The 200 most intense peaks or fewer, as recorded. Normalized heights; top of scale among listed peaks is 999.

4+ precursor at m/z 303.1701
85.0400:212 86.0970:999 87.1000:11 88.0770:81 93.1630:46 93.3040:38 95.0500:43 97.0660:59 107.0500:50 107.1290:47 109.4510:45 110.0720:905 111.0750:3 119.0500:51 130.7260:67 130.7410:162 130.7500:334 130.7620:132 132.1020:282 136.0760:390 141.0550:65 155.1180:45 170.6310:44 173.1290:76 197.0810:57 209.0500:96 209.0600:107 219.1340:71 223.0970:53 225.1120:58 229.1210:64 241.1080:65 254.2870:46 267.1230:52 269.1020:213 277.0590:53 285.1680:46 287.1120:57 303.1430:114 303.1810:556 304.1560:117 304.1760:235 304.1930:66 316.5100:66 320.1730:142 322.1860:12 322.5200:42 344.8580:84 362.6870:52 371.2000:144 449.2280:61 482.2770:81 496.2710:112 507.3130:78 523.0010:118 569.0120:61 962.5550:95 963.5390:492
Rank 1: YRHQRIHSL
Estimated probability: 99%
Molecular formula: C53H84N20O13
Monoisotopic mass: 1208.6527 Da
Precursor error: -1.1 ppm
Explained intensity: 41%
Cleavages seen: 5 of 8
From protein: Zinc finger protein 445 (ZNF445, P59923)
Residues: 806-814
Order not fixed by the main ion series: Y1-R2, Q4-R5, I6-H7
Peak labels:
132.1020 y1
219.1340 y2
320.1730 b2
229.1210 b3(2+)
371.2000 b5(2+)
496.2710 b7(2+)
362.6870 b5-NH3(2+)
285.1680 int. QR
86.0970 immonium L/I
110.0720 immonium H
136.0760 immonium Y
87.1000 immonium L/I 13C
111.0750 immonium H 13C

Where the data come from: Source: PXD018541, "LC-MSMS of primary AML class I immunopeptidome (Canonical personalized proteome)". The analysed material came from Homo sapiens. The sample: material: leukemic blasts; clinical group: acute myeloid leukemia; extract: MHC class I peptides. Enzyme: none (no digestion step). Instrument: Q Exactive HF.